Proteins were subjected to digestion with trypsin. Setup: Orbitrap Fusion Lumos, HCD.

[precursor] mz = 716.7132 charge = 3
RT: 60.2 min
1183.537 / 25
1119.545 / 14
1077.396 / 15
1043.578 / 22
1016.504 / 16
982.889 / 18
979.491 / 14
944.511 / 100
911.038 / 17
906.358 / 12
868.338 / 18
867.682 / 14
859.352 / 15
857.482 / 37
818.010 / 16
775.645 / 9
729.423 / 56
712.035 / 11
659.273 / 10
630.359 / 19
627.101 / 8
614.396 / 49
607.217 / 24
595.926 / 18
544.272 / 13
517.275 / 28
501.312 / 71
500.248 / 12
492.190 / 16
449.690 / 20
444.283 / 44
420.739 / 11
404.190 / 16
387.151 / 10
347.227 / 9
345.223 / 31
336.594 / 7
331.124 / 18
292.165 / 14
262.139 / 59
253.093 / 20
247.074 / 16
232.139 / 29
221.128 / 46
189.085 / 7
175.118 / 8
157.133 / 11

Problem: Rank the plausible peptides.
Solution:
#1 LAFNAISTDTAVSQDLGVIGR	99%

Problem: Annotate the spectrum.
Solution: a2+ at 157.133 | y1+ at 175.118 | int ST at 189.085 | y2+ at 232.139 | int SQD at 331.124 | y3+ at 345.223 | int AFNA at 404.190 | b5-NH3+ at 500.248 | y5+ at 501.312 | b5+ at 517.275 | y6+ at 614.396 | b6+ at 630.359 | y7+ at 729.423 | y8+ at 857.482 | y9+ at 944.511 | b10-H2O+ at 1016.504 | y10+ at 1043.578